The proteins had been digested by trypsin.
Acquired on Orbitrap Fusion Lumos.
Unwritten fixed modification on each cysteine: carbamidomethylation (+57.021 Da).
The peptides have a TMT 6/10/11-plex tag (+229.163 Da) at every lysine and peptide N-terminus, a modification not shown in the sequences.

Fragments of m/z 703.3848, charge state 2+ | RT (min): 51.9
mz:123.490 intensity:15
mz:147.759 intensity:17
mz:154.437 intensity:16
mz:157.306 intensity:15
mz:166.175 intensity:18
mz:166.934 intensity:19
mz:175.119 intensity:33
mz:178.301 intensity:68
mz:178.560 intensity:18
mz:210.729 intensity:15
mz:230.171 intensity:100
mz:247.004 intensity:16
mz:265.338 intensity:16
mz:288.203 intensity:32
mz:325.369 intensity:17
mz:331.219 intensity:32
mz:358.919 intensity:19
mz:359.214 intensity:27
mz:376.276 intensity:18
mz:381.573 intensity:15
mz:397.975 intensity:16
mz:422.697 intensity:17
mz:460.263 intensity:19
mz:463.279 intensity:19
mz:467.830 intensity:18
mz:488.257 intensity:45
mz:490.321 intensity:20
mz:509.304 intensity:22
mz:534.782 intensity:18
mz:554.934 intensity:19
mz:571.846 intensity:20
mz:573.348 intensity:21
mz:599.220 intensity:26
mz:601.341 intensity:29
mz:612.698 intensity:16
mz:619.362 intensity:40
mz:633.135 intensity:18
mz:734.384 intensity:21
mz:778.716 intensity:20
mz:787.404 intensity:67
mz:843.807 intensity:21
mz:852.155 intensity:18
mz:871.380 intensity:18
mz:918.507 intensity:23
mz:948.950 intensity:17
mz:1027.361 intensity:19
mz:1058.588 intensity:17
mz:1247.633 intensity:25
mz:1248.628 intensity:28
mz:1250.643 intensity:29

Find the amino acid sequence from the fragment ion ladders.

The precursor is at m/z 703.3848, its charge is 2+, and its neutral mass is 1404.755 Da.

The y series goes from the C-terminus, and its starting value is water plus a proton (19.018):
y1 376.276: +357.258 = K(+229.16)
y2 490.321: +114.045 = N
y3 619.362: +129.041 = E
y4 734.384: +115.022 = D
y6 918.507: +184.123 = perhaps A + L/I (order unknown)
Mass difference, last y ion to MH+: 487.26 = a mass that would fit E + E, after taking off the terminal +229.16

b series, read from the N-terminus, beginning at a proton (1.007):
b1 359.214: +358.207 = E with the terminal +229.16
b2 488.257: +129.043 = E
b3 601.341: +113.084 = L/I
b? 787.404: +186.063 = perhaps W, or A + D, or E + G (order unknown)
Delta (MH+ - H2O - last b): 600.35 = unidentified residues

The complement of y 734.384 lies 71.04 from b 601.341: A

The match is EELADENK (calculated mass 1404.750 Da). Note that the steps do not separate L from I.

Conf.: 0.99
Labelled peaks: 230.171 whole tag; 331.219 a1; 359.214 b1; 376.276 y1; 460.263 a2; 488.257 b2; 490.321 y2; 573.348 a3; 601.341 b3; 619.362 y3; 734.384 y4; 787.404 b5; 918.507 y6